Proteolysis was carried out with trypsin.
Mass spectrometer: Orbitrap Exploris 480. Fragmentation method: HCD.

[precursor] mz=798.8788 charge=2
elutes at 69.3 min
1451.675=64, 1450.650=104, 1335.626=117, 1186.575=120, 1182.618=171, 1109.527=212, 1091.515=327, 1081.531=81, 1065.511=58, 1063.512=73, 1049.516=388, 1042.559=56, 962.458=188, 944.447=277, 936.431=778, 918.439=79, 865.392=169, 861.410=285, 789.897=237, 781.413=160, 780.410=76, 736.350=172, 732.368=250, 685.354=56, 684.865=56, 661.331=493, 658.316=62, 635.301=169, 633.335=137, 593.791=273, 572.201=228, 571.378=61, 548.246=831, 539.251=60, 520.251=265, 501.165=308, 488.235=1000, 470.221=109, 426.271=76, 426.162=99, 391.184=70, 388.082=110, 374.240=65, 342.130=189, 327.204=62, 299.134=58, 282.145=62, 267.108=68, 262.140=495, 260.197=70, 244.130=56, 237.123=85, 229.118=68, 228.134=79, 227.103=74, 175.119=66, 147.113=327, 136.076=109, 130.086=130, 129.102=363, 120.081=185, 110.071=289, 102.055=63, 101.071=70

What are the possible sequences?
[-17.0265]-QAVEHIAETFPEDK 99%

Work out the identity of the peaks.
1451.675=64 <?>, 1450.650=104 <b13+>, 1335.626=117 <b12+>, 1186.575=120 <y10+>, 1182.618=171 <?>, 1109.527=212 <b10+>, 1091.515=327 <b10-H2O+>, 1081.531=81 <a10+>, 1065.511=58 <?>, 1063.512=73 <?>, 1049.516=388 <y9+>, 1042.559=56 <?>, 962.458=188 <b9+>, 944.447=277 <b9-H2O+>, 936.431=778 <y8+>, 918.439=79 <?>, 865.392=169 <y7+>, 861.410=285 <b8+>, 789.897=237 <?>, 781.413=160 <?>, 780.410=76 <?>, 736.350=172 <y6+>, 732.368=250 <b7+>, 685.354=56 <?>, 684.865=56 <?>, 661.331=493 <b6+>, 658.316=62 <y11++>, 635.301=169 <y5+>, 633.335=137 <a6+>, 593.791=273 <y10++>, 572.201=228 <?>, 571.378=61 <?>, 548.246=831 <b5+>, 539.251=60 <?>, 520.251=265 <a5+>, 501.165=308 <?>, 488.235=1000 <y4+>, 470.221=109 <y4-H2O+>, 426.271=76 <?>, 426.162=99 <?>, 391.184=70 <y3+>, 388.082=110 <?>, 374.240=65 <?>, 342.130=189 <int(PED)>, 327.204=62 <?>, 299.134=58 <?>, 282.145=62 <b3+>, 267.108=68 <int(EH)>, 262.140=495 <y2+>, 260.197=70 <?>, 244.130=56 <y2-H2O+>, 237.123=85 <?>, 229.118=68 <int(VE)>, 228.134=79 <?>, 227.103=74 <int(PE)>, 175.119=66 <?>, 147.113=327 <y1+>, 136.076=109 <?>, 130.086=130 <y1-NH3+>, 129.102=363 <y1-H2O+>, 120.081=185 <imm F>, 110.071=289 <imm H>, 102.055=63 <imm E>, 101.071=70 <imm Q>

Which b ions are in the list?
b3, b5, b6, b7, b8, b9, b10, b12 and b13.

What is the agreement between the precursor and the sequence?
Compared with the calculated m/z (798.8807), the error amounts to -2.3 ppm.

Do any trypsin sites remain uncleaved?
No missed cleavages.